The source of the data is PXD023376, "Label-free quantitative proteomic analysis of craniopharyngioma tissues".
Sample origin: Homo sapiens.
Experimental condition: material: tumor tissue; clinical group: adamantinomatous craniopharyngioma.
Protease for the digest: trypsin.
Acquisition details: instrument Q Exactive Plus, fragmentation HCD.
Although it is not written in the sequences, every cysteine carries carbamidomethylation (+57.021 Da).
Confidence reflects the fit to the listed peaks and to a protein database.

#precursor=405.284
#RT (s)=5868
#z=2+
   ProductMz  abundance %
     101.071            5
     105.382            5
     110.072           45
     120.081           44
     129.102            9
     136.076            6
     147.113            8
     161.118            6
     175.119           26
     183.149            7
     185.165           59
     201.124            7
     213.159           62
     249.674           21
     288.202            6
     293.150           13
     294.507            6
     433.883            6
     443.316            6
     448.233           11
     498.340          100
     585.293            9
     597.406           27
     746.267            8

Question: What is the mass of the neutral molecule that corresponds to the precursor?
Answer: It comes to 808.553 Da, via (m/z − 1.00728) × 2.

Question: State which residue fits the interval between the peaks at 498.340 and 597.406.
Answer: Spacing 99.066 -> valine (V), residue mass 99.068.

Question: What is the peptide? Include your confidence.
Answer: VLVPLLR
Estimated confidence: near certain
Competing matches: none close

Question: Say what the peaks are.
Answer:
175.119  y1
288.202  y2
498.340  y4
249.674  y4++
597.406  y5
213.159  b2
185.165  a2

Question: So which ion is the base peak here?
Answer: Ion y4 is the peak at m/z 498.340: the last 4 residues (PLLR), charge 1+.

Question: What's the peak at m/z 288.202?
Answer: m/z 288.202 is assigned as y2, that is, the last 2 residues (LR), charge 1+.

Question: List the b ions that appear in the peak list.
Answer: b2.